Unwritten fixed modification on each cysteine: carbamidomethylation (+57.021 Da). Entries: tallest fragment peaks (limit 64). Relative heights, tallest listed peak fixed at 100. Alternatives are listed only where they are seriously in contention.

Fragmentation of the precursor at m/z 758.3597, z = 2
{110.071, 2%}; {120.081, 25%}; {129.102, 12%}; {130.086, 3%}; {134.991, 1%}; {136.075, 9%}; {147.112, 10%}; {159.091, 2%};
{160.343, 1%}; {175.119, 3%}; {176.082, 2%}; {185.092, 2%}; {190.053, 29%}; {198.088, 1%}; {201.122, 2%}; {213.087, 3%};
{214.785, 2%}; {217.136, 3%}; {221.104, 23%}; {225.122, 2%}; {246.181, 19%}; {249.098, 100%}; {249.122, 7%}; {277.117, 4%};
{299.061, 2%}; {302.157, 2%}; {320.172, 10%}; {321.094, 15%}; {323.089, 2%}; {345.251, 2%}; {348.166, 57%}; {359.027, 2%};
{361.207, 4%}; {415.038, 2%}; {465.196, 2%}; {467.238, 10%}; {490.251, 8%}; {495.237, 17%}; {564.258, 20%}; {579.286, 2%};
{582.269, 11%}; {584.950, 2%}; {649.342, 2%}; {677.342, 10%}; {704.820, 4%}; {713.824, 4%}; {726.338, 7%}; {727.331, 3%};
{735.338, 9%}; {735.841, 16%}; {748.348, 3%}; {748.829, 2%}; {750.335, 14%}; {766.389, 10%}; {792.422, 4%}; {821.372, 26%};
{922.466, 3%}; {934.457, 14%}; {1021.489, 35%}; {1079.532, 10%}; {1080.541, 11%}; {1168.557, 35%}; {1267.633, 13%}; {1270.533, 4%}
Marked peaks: 147.112 (y1 +K) | 246.181 (y2 +V) | 361.207 (y3 +D) | 490.251 (y4 +E) | 750.335 (y6 +ME) | 821.372 (y7 +A) | 934.457 (y8 +L) | 1021.489 (y9 +S) | 1168.557 (y10 +F) | 1267.633 (y11 +V) | 249.098 (b2 +(-17.03)-QH) | 348.166 (b3 +V) | 495.237 (b4 +F) | 582.269 (b5 +S) | 766.389 (b7 +LA) | 1270.533 (b11) | 129.102 (y1-H2O) | 130.086 (y1-NH3) | 564.258 (b5-H2O) | 677.342 (b6-H2O) | 221.104 (a2) | 320.172 (a3) | 467.238 (a4) | 201.122 (int(SL)) | 110.071 (H immonium) | 120.081 (F immonium)
Best match: (-17.03)-QHVFSLAMEEDVK
Probability: 99%
Alternatives: none
Molecular formula: C67H102N16O22S
Calculated mass: 1514.7075 Da
Matched intensity: 73%
Bonds covered: 10 of 12
Source protein: Zinc finger protein 704 (ZNF704, Q6ZNC4)
Taxon: Homo sapiens

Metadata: organism=Homo sapiens. The peptide ions were fragmented by HCD.